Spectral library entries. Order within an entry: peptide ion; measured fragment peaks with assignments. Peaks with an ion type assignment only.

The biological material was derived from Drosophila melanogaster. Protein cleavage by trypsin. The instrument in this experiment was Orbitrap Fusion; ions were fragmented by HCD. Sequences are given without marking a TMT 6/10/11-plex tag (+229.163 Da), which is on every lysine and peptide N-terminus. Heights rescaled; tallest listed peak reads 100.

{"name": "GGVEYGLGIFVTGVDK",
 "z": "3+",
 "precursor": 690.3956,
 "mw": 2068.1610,
 "mz_array": [120.0806, 136.0754, 201.1228, 219.1485, 228.1333, 230.1695, 247.1434, 376.2744, 443.2798, 491.3011, 572.3224, 590.3696, 647.3907, 735.3850, 748.4380, 774.3965, 792.4068, 847.5071, 877.4953, 905.4908, 962.5117, 994.5747, 1047.6002, 1075.5951, 1222.6655],
 "intensity_array": [28.2, 10.6, 4.0, 8.0, 3.6, 27.2, 4.4, 58.1, 5.6, 39.0, 21.1, 15.5, 46.7, 11.7, 46.6, 7.8, 52.4, 13.1, 6.2, 20.0, 100.0, 12.8, 7.3, 29.7, 7.7],
 "ion": ["imm F", "imm Y", "int(VT)", "int(FV-CO)", "int(GLG)", "cleaved tag", "int(FV)", "y(1)", "b(3)", "y(2)", "b(4)", "y(3)", "y(4)", "b(5)", "y(5)", "b(6)-H2O", "b(6)", "y(6)", "a(7)", "b(7)", "b(8)", "y(7)", "a(9)", "b(9)", "b(10)"]}
Confidence: very high, 99%

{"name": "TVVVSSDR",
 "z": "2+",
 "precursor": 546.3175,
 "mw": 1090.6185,
 "mz_array": [158.0930, 175.1195, 199.1448, 203.0670, 230.1710, 273.1203, 290.1469, 303.2241, 331.2191, 360.1528, 377.1794, 402.2930, 412.2775, 430.2880, 447.1854, 464.2121, 501.3623, 529.3574, 537.3143, 563.2808, 600.4314, 628.4265, 662.3505, 697.4485, 715.4592, 761.4196, 917.5216],
 "intensity_array": [14.6, 100.0, 4.7, 3.2, 38.3, 15.0, 4.2, 12.1, 31.3, 8.7, 3.6, 7.8, 3.4, 35.8, 8.6, 8.0, 6.7, 59.2, 18.8, 10.0, 3.0, 28.2, 13.3, 4.5, 11.0, 14.6, 14.4],
 "ion": ["y(1)-NH3", "y(1)", "int(VV)", "int(SD)", "cleaved tag", "y(2)-NH3", "y(2)", "a(1)", "b(1)", "y(3)-NH3", "y(3)", "a(2)", "b(2)-H2O", "b(2)", "y(4)-NH3", "y(4)", "a(3)", "b(3)", "p-H2O²⁺", "y(5)", "a(4)", "b(4)", "y(6)", "b(5)-H2O", "b(5)", "y(7)", "b(7)"]}
Confidence: very high, 99%

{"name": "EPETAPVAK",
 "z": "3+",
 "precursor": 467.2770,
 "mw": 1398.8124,
 "mz_array": [169.1334, 197.1282, 230.1698, 322.2200, 331.2173, 359.2121, 376.2750, 447.3120, 456.2649, 546.3806, 557.3124, 585.3074, 643.4333, 658.3604, 668.3445, 686.3547, 729.3973, 739.3817, 757.3922],
 "intensity_array": [31.3, 9.7, 30.3, 8.0, 12.2, 53.8, 37.1, 100.0, 8.9, 41.5, 8.0, 33.0, 33.2, 12.3, 34.1, 37.6, 13.3, 5.1, 24.3],
 "ion": ["int(PV-CO)", "int(PV)", "cleaved tag", "y(4)²⁺", "a(1)", "b(1)", "y(1)", "y(2)", "b(2)", "y(3)", "a(3)", "b(3)", "y(4)", "a(4)", "b(4)-H2O", "b(4)", "a(5)", "b(5)-H2O", "b(5)"]}
Confidence: very high, 99%

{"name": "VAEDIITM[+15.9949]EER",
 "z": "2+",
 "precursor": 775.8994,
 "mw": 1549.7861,
 "mz_array": [158.0921, 175.1186, 230.1696, 301.2428, 304.1606, 329.2376, 400.2744, 529.3167, 644.3435, 729.4328, 743.8992, 757.4261, 843.4547, 870.5117, 1158.5610],
 "intensity_array": [8.1, 37.7, 100.0, 21.3, 19.7, 22.9, 11.0, 7.9, 50.0, 12.1, 72.0, 32.7, 22.0, 18.3, 20.8],
 "ion": ["y(1)-NH3", "y(1)", "cleaved tag", "a(1)", "y(2)", "b(1)", "b(2)", "b(3)", "b(4)", "a(5)", "p-CH4SO²⁺", "b(5)", "y(7)-CH4SO", "b(6)", "y(10)-CH4SO"]}
Confidence: very high, 99%